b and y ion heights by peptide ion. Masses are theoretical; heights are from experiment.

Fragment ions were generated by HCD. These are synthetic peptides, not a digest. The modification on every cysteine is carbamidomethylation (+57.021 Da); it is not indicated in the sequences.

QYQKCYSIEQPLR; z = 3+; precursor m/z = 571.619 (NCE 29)
175.119 [24] = y1
193.132 [8] = y3^2
257.161 [4] = y4^2
288.203 [5] = y2
292.129 [8] = b2
321.682 [4] = y5^2
378.224 [4] = y6^2
385.256 [73] = y3
420.188 [2] = b3
479.708 [4] = b7^2
513.314 [52] = y4
600.771 [3] = b9^2
642.357 [100] = y5
647.335 [10] = y10^2
711.364 [7] = y11^2
755.441 [30] = y6
792.896 [6] = y12^2
842.473 [28] = y7
958.409 [8] = b7
1005.536 [5] = y8
1165.567 [4] = y9

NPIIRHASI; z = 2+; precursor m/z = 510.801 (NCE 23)
132.102 [2] = y1
212.103 [16] = b2
219.134 [11] = y2
290.171 [6] = y3
325.187 [37] = b3
366.219 [12] = b6^2
401.738 [63] = b7^2
405.253 [27] = y7^2
427.230 [12] = y4
438.271 [7] = b4
445.254 [60] = b8^2
453.780 [100] = y8^2
583.331 [30] = y5
594.372 [11] = b5
696.415 [67] = y6
731.431 [15] = b6
802.468 [10] = b7
809.499 [29] = y7
906.552 [2] = y8

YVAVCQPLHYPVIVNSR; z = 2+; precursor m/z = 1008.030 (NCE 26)
263.139 [15] = b2
334.176 [49] = b3
376.194 [14] = y3
475.262 [15] = y4
588.346 [11] = y5
721.334 [22] = b6
784.468 [66] = y7
791.912 [33] = y13^2
841.446 [28] = y14^2
876.964 [47] = y15^2
877.458 [28] = b15^2
947.531 [45] = y8
1068.530 [33] = b9
1084.590 [33] = y9
1231.593 [34] = b10
1294.727 [100] = y11
1422.785 [19] = y12
1582.816 [25] = y13

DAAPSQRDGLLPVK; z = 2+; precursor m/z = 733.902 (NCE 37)
147.113 [65] = y1
187.071 [65] = b2
246.181 [24] = y2
258.108 [11] = b3
343.234 [100] = y3
355.161 [1] = b4
449.704 [2] = b9^2
456.318 [9] = y4
506.246 [3] = b10^2
513.309 [1] = y9^2
556.825 [1] = y10^2
562.788 [1] = b11^2
569.402 [1] = y5
570.252 [1] = b6
605.351 [15] = y11^2
611.315 [2] = b12^2
626.424 [4] = y6
640.870 [5] = y12^2
676.388 [4] = y13^2
741.451 [1] = y7
841.380 [10] = b8
898.401 [13] = b9
1011.485 [42] = b10
1025.610 [1] = y9
1112.642 [5] = y10
1124.569 [59] = b11
1209.695 [22] = y11
1221.622 [1] = b12
1280.732 [2] = y12
1320.691 [5] = b13

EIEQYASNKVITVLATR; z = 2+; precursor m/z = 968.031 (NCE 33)
175.119 [16] = y1
243.134 [25] = b2
276.167 [9] = y2
347.204 [24] = y3
372.177 [19] = b3
460.288 [32] = y4
500.235 [23] = b4
557.851 [1] = y10^2
559.356 [15] = y5
601.367 [4] = y11^2
636.885 [8] = y12^2
660.404 [56] = y6
663.298 [17] = b5
718.417 [24] = y13^2
734.336 [9] = b6
773.488 [78] = y7
782.446 [26] = y14^2
821.368 [4] = b7
846.968 [43] = y15^2
872.556 [73] = y8
903.510 [13] = y16^2
935.411 [1] = b8
1000.651 [35] = y9
1063.505 [2] = b9
1114.694 [38] = y10
1162.574 [11] = b10
1201.726 [89] = y11
1272.763 [100] = y12
1275.658 [6] = b11
1435.827 [49] = y13
1563.885 [9] = y14
1692.928 [4] = y15